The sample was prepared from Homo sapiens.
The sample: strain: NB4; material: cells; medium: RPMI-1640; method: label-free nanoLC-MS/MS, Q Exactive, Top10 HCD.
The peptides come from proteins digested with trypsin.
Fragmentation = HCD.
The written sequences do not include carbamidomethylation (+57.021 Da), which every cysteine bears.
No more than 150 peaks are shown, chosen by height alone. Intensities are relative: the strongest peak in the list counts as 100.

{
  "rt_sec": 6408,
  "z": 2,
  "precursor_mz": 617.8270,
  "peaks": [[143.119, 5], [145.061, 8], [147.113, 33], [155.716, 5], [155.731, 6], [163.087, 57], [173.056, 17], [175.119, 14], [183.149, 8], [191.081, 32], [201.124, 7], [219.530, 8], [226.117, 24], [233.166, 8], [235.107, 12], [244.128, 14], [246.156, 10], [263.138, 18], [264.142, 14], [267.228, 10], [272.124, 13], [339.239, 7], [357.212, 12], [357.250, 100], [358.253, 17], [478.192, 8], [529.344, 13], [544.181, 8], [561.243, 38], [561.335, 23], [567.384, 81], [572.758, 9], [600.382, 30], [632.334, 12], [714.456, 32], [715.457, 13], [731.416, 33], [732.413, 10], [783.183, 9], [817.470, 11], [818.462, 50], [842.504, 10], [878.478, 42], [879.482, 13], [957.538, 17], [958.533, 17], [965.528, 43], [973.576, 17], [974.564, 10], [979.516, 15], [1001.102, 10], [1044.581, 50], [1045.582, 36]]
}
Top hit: (+43.01)-FSDQFPLPLK, 99%
Theoretical neutral mass: 1233.6394 Da | Precursor mass error: +0.1 ppm | Share of listed intensity explained: 44% | Bond coverage: 7 of 9 | Stretches of unproven order: P6-L7, P8-L9
Assigned peaks: 147.113 = y1 | 163.087 = a1 | 191.081 = b1 | 339.239 = y3-H2O | 357.250 = y3 | 358.253 = y3 13C | 478.192 = internal SDQF | 567.384 = y5 | 714.456 = y6 | 715.457 = y6 13C | 842.504 = y7 | 957.538 = y8 | 1044.581 = y9 | 1045.582 = y9 13C